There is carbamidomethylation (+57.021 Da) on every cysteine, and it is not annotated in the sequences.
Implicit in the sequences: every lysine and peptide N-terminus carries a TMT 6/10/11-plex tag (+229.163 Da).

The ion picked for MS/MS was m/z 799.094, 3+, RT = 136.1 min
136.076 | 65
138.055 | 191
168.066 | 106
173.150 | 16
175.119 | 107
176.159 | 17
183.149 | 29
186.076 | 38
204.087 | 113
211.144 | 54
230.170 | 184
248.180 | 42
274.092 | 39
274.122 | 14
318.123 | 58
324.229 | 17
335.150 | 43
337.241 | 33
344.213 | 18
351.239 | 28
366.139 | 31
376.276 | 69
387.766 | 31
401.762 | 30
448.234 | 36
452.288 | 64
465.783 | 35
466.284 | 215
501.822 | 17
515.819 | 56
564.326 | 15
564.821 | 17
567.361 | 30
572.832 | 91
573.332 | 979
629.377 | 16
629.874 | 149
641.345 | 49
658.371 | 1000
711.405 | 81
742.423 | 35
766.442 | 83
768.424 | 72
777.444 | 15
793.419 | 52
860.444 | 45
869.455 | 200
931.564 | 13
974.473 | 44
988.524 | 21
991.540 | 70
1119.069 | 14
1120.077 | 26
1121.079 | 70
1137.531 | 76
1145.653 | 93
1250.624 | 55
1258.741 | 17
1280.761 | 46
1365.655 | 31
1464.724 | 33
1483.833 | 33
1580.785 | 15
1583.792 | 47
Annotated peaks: {"y5": 658.371, "b6 2+": 573.332, "b4 2+": 466.284, "b11 2+": 869.455, "intact tag": 230.170, "b7 2+": 629.874, "y1": 175.119, "b6": 1145.653, "b8 2+": 711.405, "y9": 1137.531, "b9 2+": 768.424, "imm(Y)": 136.076, "y2-NH3": 318.123, "b5 2+": 515.819, "y10": 1250.624, "int(PL)": 211.144, "parent-NH3 3+": 793.419, "y5-NH3": 641.345, "y8": 974.473, "y2": 335.150, "y3": 448.234, "y12": 1464.724, "y11": 1365.655, "b3 2+": 401.762, "int(PL-CO)": 183.149, "b2 2+": 351.239, "b1": 344.213, "int(PLI)": 324.229, "b7": 1258.741, "b6-NH3 2+": 564.821, "b6-H2O 2+": 564.326, "int(IC)": 274.122, "b4": 931.564}
Top hit: NKTEVDIYNSDPLICR
Confidence: confident
Molecular formula: C98[13C]8H173N25[15N]2O33S; Calculated mass: 2394.2619 Da; Cleavages seen: 13 of 15; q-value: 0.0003; Organism: Homo sapiens; Stretches of unproven order: S10-D11, P12-L13

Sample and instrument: The sample comes from Homo sapiens. The sample: material: lung tissue; clinical group: never-smoker lung adenocarcinoma without EGFR or ALK alteration; extract: tryptic peptides, high-pH reversed-phase fraction, global proteome; fraction: 10. Enzyme used for proteolysis: trypsin. Precursors were fragmented using HCD; instrument: Q Exactive.